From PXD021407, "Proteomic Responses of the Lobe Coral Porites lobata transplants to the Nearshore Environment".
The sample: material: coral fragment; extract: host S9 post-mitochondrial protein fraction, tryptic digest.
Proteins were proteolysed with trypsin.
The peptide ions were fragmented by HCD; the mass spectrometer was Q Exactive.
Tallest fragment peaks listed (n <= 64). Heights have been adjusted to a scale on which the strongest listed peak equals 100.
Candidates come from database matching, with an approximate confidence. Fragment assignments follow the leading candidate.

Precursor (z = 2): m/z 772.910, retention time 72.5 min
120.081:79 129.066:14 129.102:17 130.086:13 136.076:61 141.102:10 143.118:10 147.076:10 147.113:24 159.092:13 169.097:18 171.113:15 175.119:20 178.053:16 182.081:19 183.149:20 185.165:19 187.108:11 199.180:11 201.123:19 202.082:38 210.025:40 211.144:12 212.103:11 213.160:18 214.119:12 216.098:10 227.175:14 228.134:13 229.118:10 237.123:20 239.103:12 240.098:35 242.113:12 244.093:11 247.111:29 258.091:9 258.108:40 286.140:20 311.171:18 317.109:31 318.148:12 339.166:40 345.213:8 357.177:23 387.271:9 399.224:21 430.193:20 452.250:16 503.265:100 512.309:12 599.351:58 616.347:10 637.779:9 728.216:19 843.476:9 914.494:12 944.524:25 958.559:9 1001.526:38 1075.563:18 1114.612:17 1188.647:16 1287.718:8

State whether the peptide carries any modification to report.
Yes. Modification list: carbamidomethylation on C11.

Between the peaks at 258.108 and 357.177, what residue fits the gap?
The gap equals 99.069 and corresponds to valine (V), which has a residue mass of 99.068.

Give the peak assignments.
y1: 147.11
y4: 503.27
y5: 616.35
y7: 843.48
y8: 944.52
y9: 1075.56
y10: 1188.65
y11: 1287.72
b2: 258.11
b3: 357.18
y1-H2O: 129.10
y1-NH3: 130.09
b2-H2O: 240.10
b3-H2O: 339.17
b4-H2O: 452.25

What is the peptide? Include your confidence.
EQVLMTNLLPC[+57.0215]VK (very strong, 99%)
Probable co-eluting peptide: NSDLLSSLDPDIVR, 2+, precursor 772.40. Ions: y1 175.12, b2 202.08, b3 317.11, y3 387.27, b4 430.19, y5 599.35, y8 914.49, y9 1001.53, y10 1114.61